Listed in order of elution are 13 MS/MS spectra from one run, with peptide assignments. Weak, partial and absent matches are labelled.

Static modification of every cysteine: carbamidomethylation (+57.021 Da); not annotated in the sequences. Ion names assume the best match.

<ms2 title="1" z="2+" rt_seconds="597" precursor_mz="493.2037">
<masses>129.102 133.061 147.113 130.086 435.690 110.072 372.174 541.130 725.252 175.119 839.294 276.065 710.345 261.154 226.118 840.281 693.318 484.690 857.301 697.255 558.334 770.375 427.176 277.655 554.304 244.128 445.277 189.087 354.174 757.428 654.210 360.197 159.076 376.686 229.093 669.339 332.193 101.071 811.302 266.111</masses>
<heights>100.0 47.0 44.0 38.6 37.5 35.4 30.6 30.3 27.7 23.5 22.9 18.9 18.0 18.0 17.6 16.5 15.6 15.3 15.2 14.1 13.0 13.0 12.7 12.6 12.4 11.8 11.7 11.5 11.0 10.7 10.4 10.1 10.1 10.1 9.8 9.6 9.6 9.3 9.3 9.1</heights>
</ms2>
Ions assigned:
- 147.11: y1 +K
- 261.15: y2 +N
- 332.19: y3 +A
- 445.28: y4 +I
- 710.35: y6 +QD(+21.98)
- 435.69: y7 2+ +C
- 276.07: b2 +DC
- 541.13: b4 +QD(+21.98)
- 654.21: b5 +I
- 725.25: b6 +A
- 839.29: b7 +N
- 129.10: y1-H2O
- 130.09: y1-NH3
- 244.13: y2-NH3
- 693.32: y6-NH3
- 427.18: y7-NH3 2+
- 697.26: a6
- 811.30: a7
- 484.69: p-NH3 2+
- 101.07: Imm-Q
Sequences that fit:
* DCQDIANK with a sodium ion in place of a proton (+21.982 Da) (unlocalised) - 0.90

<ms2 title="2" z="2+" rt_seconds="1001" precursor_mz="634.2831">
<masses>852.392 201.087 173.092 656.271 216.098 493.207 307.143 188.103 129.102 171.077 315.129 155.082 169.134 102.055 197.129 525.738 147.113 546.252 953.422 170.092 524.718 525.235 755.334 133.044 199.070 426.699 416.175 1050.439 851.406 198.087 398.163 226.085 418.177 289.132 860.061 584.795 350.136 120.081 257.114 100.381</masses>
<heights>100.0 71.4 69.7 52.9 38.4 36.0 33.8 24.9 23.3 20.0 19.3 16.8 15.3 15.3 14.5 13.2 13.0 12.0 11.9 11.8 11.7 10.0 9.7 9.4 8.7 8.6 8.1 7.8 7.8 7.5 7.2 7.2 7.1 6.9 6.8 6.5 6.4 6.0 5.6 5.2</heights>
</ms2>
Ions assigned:
- 147.11: y1 +K
- 307.14: y2 +C
- 493.21: y4 +GQ(+0.98)
- 656.27: y5 +Y
- 755.33: y6 +V
- 852.39: y7 +P
- 426.70: y7 2+
- 201.09: b2 +AE
- 315.13: b3 +N
- 416.18: b4 +T
- 129.10: y1-H2O
- 289.13: y2-H2O
- 418.18: y3-H2O
- 525.24: y9-H2O 2+
- 398.16: b4-H2O
- 173.09: a2
- 169.13: internal PV-CO
- 188.10: internal NT-CO
- 197.13: internal PV
- 198.09: internal NT-H2O
- 216.10: internal NT
- 350.14: internal YGQ(+0.98)
- 546.25: internal PVYGQ(+0.98)
- 102.06: Imm-E
- 133.04: Imm-C(cam)
Sequences that fit:
* AENTPVYGQ(+0.98)CK - 0.98
Error: -2.7 ppm; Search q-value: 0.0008; Protein's organism: Salmo salar; Stretches of unproven order: A1-E2, G8-Q9

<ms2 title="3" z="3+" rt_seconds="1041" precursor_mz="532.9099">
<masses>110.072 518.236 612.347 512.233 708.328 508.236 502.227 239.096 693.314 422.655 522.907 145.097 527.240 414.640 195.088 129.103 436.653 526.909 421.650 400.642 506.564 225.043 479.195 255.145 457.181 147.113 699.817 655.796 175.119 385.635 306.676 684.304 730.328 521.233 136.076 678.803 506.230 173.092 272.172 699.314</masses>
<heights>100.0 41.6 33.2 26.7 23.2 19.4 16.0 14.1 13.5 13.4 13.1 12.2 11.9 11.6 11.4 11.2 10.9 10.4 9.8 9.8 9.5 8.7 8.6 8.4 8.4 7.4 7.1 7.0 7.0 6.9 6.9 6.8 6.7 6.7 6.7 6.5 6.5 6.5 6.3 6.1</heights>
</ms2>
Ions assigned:
- 175.12: y1 +R
- 272.17: y2 +P
- 612.35: y6
- 306.68: y6 2+
- 730.33: y14 2+
- 195.09: b2 +HG
- 436.65: b8 2+
- 255.15: y2-NH3
- 693.31: y13-NH3 2+
- 526.91: p-H2O 3+
- 527.24: p-NH3 3+
- 110.07: Imm-H
Sequences that fit:
* HGGEQTSHIPSGVPR + a potassium ion in place of a proton (+37.956 Da) (site open) - 0.40
* something else - 0.60

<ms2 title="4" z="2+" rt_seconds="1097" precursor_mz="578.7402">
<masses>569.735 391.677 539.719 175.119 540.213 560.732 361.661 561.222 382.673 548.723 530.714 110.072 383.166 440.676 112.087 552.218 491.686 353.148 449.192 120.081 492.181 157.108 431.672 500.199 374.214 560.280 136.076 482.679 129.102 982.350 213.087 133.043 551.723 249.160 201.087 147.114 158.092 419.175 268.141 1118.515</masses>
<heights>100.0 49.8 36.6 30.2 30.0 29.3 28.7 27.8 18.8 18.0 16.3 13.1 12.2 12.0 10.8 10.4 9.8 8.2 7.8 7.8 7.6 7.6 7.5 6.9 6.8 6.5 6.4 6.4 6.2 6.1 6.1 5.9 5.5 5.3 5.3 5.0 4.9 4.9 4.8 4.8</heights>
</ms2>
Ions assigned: no ion series assigned
Sequences that fit: unknown

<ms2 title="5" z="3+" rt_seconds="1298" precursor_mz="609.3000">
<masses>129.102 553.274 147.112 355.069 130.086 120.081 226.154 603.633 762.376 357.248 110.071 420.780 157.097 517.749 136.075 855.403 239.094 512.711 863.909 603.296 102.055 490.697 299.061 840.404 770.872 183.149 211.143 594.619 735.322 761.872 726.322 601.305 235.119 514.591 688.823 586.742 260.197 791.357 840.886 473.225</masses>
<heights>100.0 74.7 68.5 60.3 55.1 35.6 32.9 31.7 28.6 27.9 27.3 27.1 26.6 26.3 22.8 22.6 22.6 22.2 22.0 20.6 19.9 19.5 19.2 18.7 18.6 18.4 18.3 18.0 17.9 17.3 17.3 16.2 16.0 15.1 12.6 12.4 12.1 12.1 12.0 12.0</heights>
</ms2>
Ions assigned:
- 147.11: y1 +K
- 260.20: y2 +L
- 357.25: y3 +P
- 603.30: y10 2+
- 770.87: y13 2+ +PHT
- 863.91: y15 2+ +GE
- 157.10: b2 +VG
- 512.71: b9 2+
- 735.32: b13 2+
- 840.40: b15 2+ +PL
- 130.09: y1-NH3
- 761.87: y13-H2O 2+
- 762.38: y13-NH3 2+
- 855.40: y15-NH3 2+
- 726.32: b13-H2O 2+
- 129.10: a2
- 603.63: p-NH3 3+
- 183.15: internal PL-CO
- 211.14: internal PL
- 226.15: internal PK
- 235.12: internal PH
- 473.23: internal PHTH
- 102.06: Imm-E
- 110.07: Imm-H
- 136.08: Imm-Y
Sequences that fit:
* VGEPHTHLDGYPKPLK plus a calcium ion in place of two protons (+37.947 Da), site not determined - 0.90
Protein's organism: Salmo salar

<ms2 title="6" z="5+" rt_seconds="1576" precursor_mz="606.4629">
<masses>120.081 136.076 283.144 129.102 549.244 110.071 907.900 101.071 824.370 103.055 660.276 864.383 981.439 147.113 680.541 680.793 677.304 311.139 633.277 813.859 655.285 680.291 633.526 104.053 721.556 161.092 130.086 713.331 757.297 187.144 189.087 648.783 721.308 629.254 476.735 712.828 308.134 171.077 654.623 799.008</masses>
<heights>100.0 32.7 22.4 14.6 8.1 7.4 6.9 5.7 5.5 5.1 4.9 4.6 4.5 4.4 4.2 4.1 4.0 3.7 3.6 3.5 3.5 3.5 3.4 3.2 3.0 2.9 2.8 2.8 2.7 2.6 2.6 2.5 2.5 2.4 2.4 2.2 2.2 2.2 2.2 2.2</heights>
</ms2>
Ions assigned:
- 147.11: y1 +K
- 549.24: y5
- 677.30: y6 +Q
- 824.37: y7 +F
- 476.74: y8 2+ +K
- 648.78: y11 2+ +DND
- 712.83: y12 2+ +K
- 813.86: y14 2+ +SD
- 864.38: y15 2+ +T
- 907.90: y16 2+ +S
- 981.44: y17 2+ +F
- 654.62: y17 3+
- 311.14: b2 +FY
- 129.10: y1-H2O
- 130.09: y1-NH3
- 660.28: y6-NH3
- 283.14: a2
- 161.09: internal TS-CO
- 171.08: internal TS-H2O
- 189.09: internal TS
- 101.07: Imm-Q
- 104.05: Imm-M
- 110.07: Imm-H
- 120.08: Imm-F
- 136.08: Imm-Y
- 713.33: y12 2+ iso1
Sequences that fit:
* FYTSHN(+0.98)GMQFSTSDKDNDKFQGNCAK - 0.70
* FYTSHNGMQ(+0.98)FSTSDKDNDKFQGNCAK - 0.10
* something else - 0.20
Too few site-determining ions to place the modification firmly.

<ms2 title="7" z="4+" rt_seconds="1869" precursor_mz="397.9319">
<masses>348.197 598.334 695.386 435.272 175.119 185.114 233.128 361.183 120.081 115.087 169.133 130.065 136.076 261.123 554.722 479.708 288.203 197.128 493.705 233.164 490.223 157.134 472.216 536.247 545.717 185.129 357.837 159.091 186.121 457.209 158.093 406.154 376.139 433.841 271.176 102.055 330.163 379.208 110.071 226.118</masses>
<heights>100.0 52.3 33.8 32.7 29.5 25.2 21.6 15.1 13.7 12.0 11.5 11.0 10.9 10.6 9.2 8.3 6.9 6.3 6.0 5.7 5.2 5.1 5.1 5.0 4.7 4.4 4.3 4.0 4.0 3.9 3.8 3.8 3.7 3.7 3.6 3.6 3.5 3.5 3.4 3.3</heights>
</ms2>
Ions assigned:
- 175.12: y1 +R
- 361.18: y3 +GE
- 490.22: y4 +E
- 554.72: y9 2+
- 185.13: b2 +LA
- 158.09: y1-NH3
- 472.22: y4-H2O
- 545.72: y9-H2O 2+
- 157.13: a2
- 102.06: Imm-E
- 159.09: Imm-W
Sequences that fit:
* LAAPQPAEPWEGER and a calcium ion in place of two protons (+37.947 Da), position not fixed by the fragments - 0.40
* something else - 0.60

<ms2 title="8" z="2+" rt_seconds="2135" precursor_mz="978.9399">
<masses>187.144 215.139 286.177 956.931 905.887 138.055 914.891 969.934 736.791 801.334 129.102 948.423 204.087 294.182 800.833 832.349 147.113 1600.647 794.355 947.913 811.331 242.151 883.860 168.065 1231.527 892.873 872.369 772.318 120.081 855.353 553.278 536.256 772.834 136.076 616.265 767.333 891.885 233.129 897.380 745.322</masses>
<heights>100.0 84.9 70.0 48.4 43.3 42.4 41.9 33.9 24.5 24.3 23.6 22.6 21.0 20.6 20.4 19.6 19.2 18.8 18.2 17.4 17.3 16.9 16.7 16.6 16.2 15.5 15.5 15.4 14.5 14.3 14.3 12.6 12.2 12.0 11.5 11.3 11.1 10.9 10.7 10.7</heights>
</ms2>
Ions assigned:
- 147.11: y1 +K
- 294.18: y2 +F
- 553.28: y4 +QM
- 1600.65: y12
- 800.83: y12 2+
- 215.14: b2 +TL
- 286.18: b3 +A
- 855.35: b8
- 832.35: b14 2+
- 905.89: b15 2+ +F
- 129.10: y1-H2O
- 536.26: y4-NH3
- 897.38: b15-NH3 2+
- 187.14: a2
- 969.93: p-H2O 2+
- 120.08: Imm-F
- 136.08: Imm-Y
- 801.33: y12 2+ iso1
Sequences that fit:
* TLAAPYAEEYKEQMFK + a calcium ion in place of two protons (+37.947 Da) (site open) - 0.40
* something else - 0.60

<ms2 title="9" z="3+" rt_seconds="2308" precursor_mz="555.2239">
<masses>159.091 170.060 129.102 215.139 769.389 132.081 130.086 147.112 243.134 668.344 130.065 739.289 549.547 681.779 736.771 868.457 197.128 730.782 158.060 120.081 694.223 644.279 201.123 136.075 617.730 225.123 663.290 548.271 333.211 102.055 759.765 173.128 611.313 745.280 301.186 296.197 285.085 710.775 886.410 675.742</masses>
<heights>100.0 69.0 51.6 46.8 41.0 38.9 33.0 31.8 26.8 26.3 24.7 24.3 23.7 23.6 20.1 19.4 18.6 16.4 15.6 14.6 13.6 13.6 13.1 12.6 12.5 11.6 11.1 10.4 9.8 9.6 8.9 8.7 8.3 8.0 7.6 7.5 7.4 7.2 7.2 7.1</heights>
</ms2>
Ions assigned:
- 147.11: y1 +K
- 681.78: y11 2+
- 739.29: y12 2+ +D
- 129.10: y1-H2O
- 130.09: y1-NH3
- 730.78: y12-NH3 2+
- 549.55: p-NH3 3+
- 136.08: Imm-Y
- 159.09: Imm-W
Sequences that fit:
* WDYCQIPDCAGLK plus a calcium ion in place of two protons (+37.947 Da), site not determined - 0.40
* something else - 0.60

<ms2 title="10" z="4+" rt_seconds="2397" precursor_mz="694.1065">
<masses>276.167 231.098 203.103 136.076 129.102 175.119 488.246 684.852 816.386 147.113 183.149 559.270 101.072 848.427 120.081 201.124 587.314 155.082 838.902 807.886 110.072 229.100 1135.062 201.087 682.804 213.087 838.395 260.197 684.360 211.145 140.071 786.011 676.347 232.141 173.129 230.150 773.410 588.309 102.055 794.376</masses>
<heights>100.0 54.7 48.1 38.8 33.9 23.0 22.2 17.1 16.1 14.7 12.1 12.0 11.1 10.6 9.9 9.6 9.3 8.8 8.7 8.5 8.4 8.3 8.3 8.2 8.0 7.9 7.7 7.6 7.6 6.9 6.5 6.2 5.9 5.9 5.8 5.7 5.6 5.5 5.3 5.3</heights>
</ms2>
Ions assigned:
- 175.12: y1 +R
- 276.17: y2 +T
- 488.25: y4 +PD
- 587.31: y5 +V
- 773.41: y7 +SV
- 682.80: y12 2+
- 838.40: y15 2+ +PLT
- 848.43: y23 3+
- 231.10: b2 +TE
- 213.09: b2-H2O
- 1135.06: b21-NH3 2+
- 203.10: a2
- 173.13: internal VT-CO
- 183.15: internal PL-CO
- 201.12: internal VT
- 211.15: internal PL
- 230.15: internal TK
- 102.06: Imm-E
- 838.90: y15 2+ iso1
Sequences that fit:
* TEVTKPLETVPLTPINNDSVVPDTR and a potassium ion in place of a proton (+37.956 Da), position not fixed by the fragments - 0.40
* something else - 0.60

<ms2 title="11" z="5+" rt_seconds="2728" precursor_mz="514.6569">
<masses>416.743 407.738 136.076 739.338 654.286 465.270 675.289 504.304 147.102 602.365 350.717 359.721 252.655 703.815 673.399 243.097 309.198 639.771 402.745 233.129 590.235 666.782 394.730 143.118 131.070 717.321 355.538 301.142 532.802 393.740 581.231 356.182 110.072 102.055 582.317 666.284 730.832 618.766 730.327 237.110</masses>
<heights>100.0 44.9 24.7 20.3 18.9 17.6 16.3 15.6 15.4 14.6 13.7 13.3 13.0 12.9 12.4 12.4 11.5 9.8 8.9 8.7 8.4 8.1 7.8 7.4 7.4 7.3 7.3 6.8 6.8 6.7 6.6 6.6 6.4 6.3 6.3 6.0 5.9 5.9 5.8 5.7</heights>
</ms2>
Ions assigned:
- 618.77: y11 2+
- 654.29: y12 2+ +A
- 703.82: y13 2+ +V
- 739.34: y14 2+ +A
- 504.30: b4
- 252.66: b4 2+
- 309.20: b5 2+ +L
- 359.72: b6 2+ +T
- 416.74: b7 2+ +N
- 465.27: b8 2+ +P
- 582.32: b10 2+ +YA
- 666.28: y6-NH3
- 730.33: y14-H2O 2+
- 350.72: b6-H2O 2+
- 407.74: b7-H2O 2+
- 110.07: Imm-H
- 136.08: Imm-Y
- 730.83: y14-H2O 2+ iso1
Sequences that fit:
* RLPHLTNPYAVAMTSYALANAEK with a calcium ion in place of two protons (+37.947 Da) (unlocalised) - 0.40
* something else - 0.60

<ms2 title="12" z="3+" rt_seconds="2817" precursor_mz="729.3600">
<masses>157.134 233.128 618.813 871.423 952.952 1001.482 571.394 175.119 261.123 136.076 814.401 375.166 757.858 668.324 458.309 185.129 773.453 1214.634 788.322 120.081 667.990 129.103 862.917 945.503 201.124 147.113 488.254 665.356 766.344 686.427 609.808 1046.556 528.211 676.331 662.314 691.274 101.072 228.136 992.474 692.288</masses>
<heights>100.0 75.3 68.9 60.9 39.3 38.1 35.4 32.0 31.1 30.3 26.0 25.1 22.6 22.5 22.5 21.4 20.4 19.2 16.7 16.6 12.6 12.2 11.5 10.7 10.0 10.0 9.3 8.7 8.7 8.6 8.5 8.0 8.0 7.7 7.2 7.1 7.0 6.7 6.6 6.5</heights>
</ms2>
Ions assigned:
- 175.12: y1 +R
- 458.31: y4 +ALV
- 571.39: y5 +I
- 686.43: y6 +D
- 773.45: y7 +S
- 945.50: y9 +GD
- 1046.56: y10 +T
- 1214.63: y12 +PA
- 676.33: y13 2+ +D(+21.98)
- 757.86: y14 2+ +Y
- 814.40: y15 2+ +L
- 871.42: y16 2+ +N
- 952.95: y17 2+ +Y
- 1001.48: y18 2+ +P
- 667.99: y18 3+
- 185.13: b2 +AI
- 862.92: y16-NH3 2+
- 992.47: y18-H2O 2+
- 157.13: a2
- 228.14: internal NL
- 233.13: internal PY-CO
- 261.12: internal PY
- 375.17: internal PYN
- 488.25: internal IPYN
- 528.21: internal NLYD(+21.98)
- 788.32: internal PYNLYD(+21.98)
- 136.08: Imm-Y
- 668.32: y18 3+ iso1
Sequences that fit:
* AIPYNLYDPATGDSDIALVR plus a sodium ion in place of a proton (+21.982 Da), site not determined - 0.90
Protein's organism: Salmo salar

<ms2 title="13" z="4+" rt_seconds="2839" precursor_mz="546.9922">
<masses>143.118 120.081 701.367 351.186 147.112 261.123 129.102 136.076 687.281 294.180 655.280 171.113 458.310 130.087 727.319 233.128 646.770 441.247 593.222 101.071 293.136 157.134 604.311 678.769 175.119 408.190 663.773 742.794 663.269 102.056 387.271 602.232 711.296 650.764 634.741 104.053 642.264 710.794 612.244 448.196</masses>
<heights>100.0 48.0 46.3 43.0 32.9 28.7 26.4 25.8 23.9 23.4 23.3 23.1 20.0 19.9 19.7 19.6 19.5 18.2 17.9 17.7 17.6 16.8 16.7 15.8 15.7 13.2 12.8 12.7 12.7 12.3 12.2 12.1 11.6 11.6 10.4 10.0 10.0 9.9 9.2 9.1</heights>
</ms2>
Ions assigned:
- 147.11: y1 +K
- 294.18: y2 +F
- 441.25: y3 +F
- 604.31: y4 +Y
- 701.37: y5 +P
- 351.19: y5 2+
- 642.26: y10 2+
- 727.32: y12 2+ +AV
- 171.11: b2 +GL
- 129.10: y1-H2O
- 130.09: y1-NH3
- 143.12: a2
- 233.13: internal PY-CO
- 261.12: internal PY
- 408.19: internal PYF
- 101.07: Imm-Q
- 102.06: Imm-E
- 104.05: Imm-M
- 120.08: Imm-F
- 136.08: Imm-Y
Sequences that fit:
* GLEM(+15.99)DAVAVTEEGQPYFFK with a calcium ion in place of two protons (+37.947 Da) (unlocalised) - 0.40
* something else - 0.60

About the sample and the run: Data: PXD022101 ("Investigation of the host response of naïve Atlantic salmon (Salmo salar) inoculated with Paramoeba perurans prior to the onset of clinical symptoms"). Species sampled: Salmo salar. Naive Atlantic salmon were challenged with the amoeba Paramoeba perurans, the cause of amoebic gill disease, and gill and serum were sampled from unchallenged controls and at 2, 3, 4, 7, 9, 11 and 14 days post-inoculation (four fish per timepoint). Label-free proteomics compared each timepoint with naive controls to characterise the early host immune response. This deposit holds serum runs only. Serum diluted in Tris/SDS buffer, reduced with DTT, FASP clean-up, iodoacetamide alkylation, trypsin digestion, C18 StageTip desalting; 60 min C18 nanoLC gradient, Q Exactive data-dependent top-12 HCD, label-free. Conditions of this sample: material: blood serum. The protein sample was treated with trypsin for digestion. Instrument = Q Exactive; fragmentation = HCD.